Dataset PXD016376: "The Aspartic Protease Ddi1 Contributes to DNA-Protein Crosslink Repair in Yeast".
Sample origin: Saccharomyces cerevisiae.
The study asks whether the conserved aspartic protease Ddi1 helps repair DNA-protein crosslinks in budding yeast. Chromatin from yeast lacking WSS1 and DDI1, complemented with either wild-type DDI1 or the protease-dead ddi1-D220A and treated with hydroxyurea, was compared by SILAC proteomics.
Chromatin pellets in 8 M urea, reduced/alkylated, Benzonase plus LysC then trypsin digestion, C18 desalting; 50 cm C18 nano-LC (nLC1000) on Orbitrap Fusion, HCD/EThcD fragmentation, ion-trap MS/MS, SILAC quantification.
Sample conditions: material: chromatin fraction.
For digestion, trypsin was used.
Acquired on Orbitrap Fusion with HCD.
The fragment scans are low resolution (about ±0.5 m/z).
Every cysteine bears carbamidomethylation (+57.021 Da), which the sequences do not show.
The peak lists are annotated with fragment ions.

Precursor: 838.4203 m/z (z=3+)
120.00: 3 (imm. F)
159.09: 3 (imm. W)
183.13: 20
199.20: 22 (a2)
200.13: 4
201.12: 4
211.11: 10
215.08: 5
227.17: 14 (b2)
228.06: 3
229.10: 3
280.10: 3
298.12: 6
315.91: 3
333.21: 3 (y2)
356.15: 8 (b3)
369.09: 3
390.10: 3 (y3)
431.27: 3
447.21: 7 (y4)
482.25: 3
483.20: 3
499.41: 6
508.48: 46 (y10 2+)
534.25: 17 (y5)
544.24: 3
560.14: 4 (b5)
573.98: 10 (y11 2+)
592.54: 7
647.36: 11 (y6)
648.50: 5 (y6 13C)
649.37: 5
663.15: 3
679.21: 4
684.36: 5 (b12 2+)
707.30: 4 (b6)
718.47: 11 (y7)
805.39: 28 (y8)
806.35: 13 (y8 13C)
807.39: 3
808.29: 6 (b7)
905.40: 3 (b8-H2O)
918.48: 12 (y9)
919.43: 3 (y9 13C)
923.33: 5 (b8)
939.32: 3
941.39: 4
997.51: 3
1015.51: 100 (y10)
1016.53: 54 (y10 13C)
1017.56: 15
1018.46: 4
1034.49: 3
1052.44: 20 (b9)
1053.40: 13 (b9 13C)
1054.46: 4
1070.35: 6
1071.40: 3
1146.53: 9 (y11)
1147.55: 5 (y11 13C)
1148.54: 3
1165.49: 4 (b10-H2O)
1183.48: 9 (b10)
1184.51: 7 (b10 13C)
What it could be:
- LIEFGFTDEMIAMPISALSGGWK | 99%
PTMs: none
Cleavages seen: 18 of 22
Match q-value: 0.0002
Source protein: Elongation factor 3A (YEF3, P16521)
Taxon: Saccharomyces cerevisiae
Order taken from the database: F4-G5, I11-A12, W22-K23